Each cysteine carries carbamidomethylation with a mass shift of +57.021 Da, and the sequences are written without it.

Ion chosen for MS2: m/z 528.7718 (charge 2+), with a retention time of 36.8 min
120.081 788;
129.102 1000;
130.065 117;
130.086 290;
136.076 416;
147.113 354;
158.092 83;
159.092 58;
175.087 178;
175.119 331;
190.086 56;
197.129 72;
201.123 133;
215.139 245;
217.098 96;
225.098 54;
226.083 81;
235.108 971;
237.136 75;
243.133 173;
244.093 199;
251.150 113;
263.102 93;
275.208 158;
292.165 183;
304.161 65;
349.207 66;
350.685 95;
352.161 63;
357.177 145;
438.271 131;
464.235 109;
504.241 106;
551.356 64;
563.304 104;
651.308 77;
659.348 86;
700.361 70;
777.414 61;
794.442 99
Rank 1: DFNEIYKK
Posterior probability: 99%
PTMs: none | Formula: C49H73N11O15 | Theoretical neutral mass: 1055.5288 Da | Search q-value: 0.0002 | From protein: Endolytic murein transglycosylase (mltG, Q73MG5) | Position in protein: 197-204 | Precursor neutral mass: 1055.529 Da | Residues the ladder does not order: D1-F2, N3-E4
Ions assigned: F immonium (120.081), y(1)-H2O (129.102), y(1)-NH3 (130.086), Y immonium (136.076), y(1) (147.113), EI-CO internal (215.139), NE-H2O internal (226.083), a(2) (235.108), EI internal (243.133), NE internal (244.093), b(2) (263.102), y(2) (275.208), YK internal (292.165), NEI internal (357.177), y(3) (438.271), FNEI internal (504.241), y(4) (551.356), y(6)-NH3 (777.414), y(6) (794.442)

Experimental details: Source species: Treponema denticola ATCC 35405. SDS-PAGE for 6 min, in-gel trypsin digestion, Orbitrap (Q Exactive) LC-MS/MS, label-free quantification with MaxQuant. The sample: strain: ATCC 35405. Digestion: trypsin. Instrument | Q Exactive.